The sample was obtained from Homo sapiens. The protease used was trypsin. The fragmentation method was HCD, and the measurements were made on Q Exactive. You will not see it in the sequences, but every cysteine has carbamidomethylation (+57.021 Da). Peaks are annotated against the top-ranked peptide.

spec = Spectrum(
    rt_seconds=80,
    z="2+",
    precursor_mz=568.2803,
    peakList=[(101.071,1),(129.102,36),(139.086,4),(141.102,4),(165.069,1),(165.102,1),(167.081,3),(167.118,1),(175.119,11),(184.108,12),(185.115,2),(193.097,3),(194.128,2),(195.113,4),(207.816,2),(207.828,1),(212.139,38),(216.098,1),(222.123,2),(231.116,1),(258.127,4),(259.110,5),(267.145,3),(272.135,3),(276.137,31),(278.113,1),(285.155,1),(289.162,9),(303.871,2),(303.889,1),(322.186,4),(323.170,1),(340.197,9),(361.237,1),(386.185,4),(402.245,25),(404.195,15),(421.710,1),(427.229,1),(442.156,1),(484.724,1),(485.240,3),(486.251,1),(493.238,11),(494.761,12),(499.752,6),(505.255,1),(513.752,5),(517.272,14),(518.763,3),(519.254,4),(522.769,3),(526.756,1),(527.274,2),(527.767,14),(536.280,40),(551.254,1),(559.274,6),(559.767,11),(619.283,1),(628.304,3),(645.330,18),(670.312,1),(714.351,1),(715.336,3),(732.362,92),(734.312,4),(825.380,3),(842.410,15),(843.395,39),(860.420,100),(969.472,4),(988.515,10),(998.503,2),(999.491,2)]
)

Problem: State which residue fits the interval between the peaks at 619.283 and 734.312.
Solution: Subtraction gives 115.029, which matches the residue mass of aspartate (D) (115.027).

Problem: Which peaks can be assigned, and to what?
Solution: {"175.119": "y1 +R", "289.162": "y2 +N", "402.245": "y3 +L", "517.272": "y4 +D", "645.330": "y5 +Q", "323.170": "y5²⁺", "732.362": "y6 +S", "860.420": "y7 +Q", "988.515": "y8 +K", "494.761": "y8²⁺", "276.137": "b2 +M[+15.9949]K", "404.195": "b3 +Q", "619.283": "b5 +SQ", "734.312": "b6 +D", "272.135": "y2-NH3", "628.304": "y5-NH3", "714.351": "y6-H2O", "715.336": "y6-NH3", "842.410": "y7-H2O", "843.395": "y7-NH3", "421.710": "y7-H2O²⁺", "486.251": "y8-NH3²⁺", "212.139": "b2-CH4SO", "258.127": "b2-H2O", "259.110": "b2-NH3", "340.197": "b3-CH4SO", "386.185": "b3-H2O", "427.229": "b4-CH4SO", "670.312": "b6-CH4SO", "536.280": "parent-CH4SO²⁺", "559.274": "parent-H2O²⁺", "559.767": "parent-NH3²⁺", "216.098": "QS internal", "101.071": "imm(Q)"}

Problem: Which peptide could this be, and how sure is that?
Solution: M[+15.9949]KQSQDLNR
Confidence: 0.99